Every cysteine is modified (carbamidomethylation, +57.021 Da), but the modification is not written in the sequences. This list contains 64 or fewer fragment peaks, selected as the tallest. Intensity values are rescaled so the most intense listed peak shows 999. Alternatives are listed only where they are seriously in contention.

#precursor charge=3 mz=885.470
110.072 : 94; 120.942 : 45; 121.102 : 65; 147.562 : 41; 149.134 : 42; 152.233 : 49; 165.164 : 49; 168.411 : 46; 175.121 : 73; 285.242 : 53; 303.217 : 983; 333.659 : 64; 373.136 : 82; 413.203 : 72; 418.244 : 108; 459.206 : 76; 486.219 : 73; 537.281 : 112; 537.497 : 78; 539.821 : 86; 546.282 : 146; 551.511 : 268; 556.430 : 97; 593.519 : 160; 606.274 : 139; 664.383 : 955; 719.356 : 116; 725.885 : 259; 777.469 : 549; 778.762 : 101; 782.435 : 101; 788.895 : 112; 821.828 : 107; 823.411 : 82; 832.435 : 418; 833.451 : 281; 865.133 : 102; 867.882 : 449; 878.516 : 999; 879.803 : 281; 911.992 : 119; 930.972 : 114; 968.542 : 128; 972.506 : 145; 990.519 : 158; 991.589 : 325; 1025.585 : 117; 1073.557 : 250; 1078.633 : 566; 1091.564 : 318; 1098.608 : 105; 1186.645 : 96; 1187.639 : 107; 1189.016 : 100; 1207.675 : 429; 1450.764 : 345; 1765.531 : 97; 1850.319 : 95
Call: YGTHFLLSATLGGEESLTIFVDKR
Assignment confidence: very high
Competing matches: none
Mods: none
Formula: C121H188N30O37
Intensity explained: 76%
Measured neutral mass: 2653.388 Da
Residues whose order the peaks leave open: Y1-H4, S8-A9, G12-E14, F20-V21
Annotation:
m/z 175.121: y1
m/z 303.217: y2
m/z 418.244: y3
m/z 664.383: y5
m/z 777.469: y6
m/z 878.516: y7
m/z 991.589: y8
m/z 1078.633: y9
m/z 539.821: y9++
m/z 1207.675: y10
m/z 1450.764: y13
m/z 725.885: y13++
m/z 782.435: y14++
m/z 911.992: y17++
m/z 968.542: y18++
m/z 1098.608: y20++
m/z 459.206: b4
m/z 606.274: b5
m/z 719.356: b6
m/z 832.435: b7
m/z 990.519: b9
m/z 1091.564: b10
m/z 546.282: b10++
m/z 788.895: b15++
m/z 972.506: b9-H2O
m/z 1073.557: b10-H2O
m/z 537.281: b10-H2O++
m/z 1186.645: b11-H2O
m/z 823.411: b16-H2O++
m/z 879.803: prec-NH3+++
m/z 373.136: internal-GGEE
m/z 110.072: imm H
m/z 1187.639: b11-H2O isotope

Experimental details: Sample species: Homo sapiens. Protein cleavage by trypsin. Fragmented using HCD.